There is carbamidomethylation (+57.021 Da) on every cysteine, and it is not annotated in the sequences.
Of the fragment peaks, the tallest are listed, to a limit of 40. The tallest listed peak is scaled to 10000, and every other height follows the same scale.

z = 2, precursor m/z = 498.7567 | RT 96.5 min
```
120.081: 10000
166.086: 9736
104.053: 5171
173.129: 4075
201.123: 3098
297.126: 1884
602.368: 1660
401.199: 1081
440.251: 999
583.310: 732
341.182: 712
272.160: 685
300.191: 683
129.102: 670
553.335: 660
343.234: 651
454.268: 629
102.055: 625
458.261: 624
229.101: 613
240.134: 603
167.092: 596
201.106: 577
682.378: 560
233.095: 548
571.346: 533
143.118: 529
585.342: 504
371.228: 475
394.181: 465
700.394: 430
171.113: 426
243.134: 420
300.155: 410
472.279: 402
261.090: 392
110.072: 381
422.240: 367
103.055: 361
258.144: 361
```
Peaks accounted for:
166.086 → y1 +F
297.126 → y2 +M
201.123 → b2 +TV
300.191 → b3 +V
458.261 → b5 +TG
571.346 → b6 +I
700.394 → b7 +E
440.251 → b5-H2O
553.335 → b6-H2O
682.378 → b7-H2O
173.129 → a2
143.118 → internal GI-CO
171.113 → internal GI
233.095 → internal EM-CO
240.134 → internal VTG-H2O
243.134 → internal IE
258.144 → internal VTG
261.090 → internal EM
272.160 → internal TGI
300.155 → internal GIE
371.228 → internal VTGI
102.055 → imm(E)
104.053 → imm(M)
120.081 → imm(F)
167.092 → y1 iso1
Best match: TVVTGIEMF [near certain]
Theoretical neutral mass: 995.4998 Da; Share of listed intensity explained: 82%; Cleavages seen: 6 of 8; Organism: Homo sapiens; Observed mass: 995.499 Da; Termini: one end was not made by the enzyme; Order not shown by the fragments: T1-V2, T4-G5

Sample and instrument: Species sampled: Homo sapiens. Recorded for this sample: material: prefrontal cortex, sarkosyl-insoluble filament extract; clinical group: FTLD-TDP type C; extract: sarkosyl-insoluble, chymotrypsin digest; fraction: 3. Proteolysis: chymotrypsin. The instrument in this experiment was Q Exactive Plus; ions were fragmented by HCD.